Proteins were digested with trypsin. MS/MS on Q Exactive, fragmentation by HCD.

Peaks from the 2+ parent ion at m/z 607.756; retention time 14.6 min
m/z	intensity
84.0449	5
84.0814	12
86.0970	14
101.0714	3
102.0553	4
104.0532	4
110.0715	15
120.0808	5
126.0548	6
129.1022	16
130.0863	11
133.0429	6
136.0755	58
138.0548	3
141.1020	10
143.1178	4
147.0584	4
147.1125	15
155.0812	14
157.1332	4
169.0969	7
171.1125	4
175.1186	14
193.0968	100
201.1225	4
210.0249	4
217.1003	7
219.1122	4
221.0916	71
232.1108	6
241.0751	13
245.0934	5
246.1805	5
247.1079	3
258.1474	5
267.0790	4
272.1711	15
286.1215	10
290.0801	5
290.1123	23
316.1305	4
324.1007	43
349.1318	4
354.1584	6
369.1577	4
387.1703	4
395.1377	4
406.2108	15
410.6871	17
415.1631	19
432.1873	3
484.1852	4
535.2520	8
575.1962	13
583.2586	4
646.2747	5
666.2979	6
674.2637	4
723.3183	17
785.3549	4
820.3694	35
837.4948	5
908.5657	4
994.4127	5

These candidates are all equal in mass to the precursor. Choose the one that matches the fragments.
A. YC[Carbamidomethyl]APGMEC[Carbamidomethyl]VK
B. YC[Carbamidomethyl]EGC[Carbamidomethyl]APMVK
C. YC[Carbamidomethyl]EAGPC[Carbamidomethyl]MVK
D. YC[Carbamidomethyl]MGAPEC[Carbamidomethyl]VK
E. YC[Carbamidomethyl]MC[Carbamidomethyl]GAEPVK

Candidate A: YC[Carbamidomethyl]APGMEC[Carbamidomethyl]VK. b and y ions matched in the spectrum: 10 for A, 3 for B, 3 for C, 5 for D and 3 for E.

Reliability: firm
Fragment assignments:
- immonium E-H2O, 84.0449
- immonium K-NH3, 84.0814
- immonium E, 102.0553
- immonium M, 104.0532
- y1-H2O, 129.1022
- y1-NH3, 130.0863
- immonium C(cam), 133.0429
- immonium Y, 136.0755
- y1, 147.1125
- y2, 246.1805
- int PGM, 286.1215
- b2, 324.1007
- b3, 395.1377
- y3, 406.2108
- y7++, 410.6871
- int PGME, 415.1631
- y4, 535.2520
- int PGMEC[Carbamidomethyl], 575.1962
- y5, 666.2979
- int PGMEC[Carbamidomethyl]V, 674.2637
- y6, 723.3183
- y7, 820.3694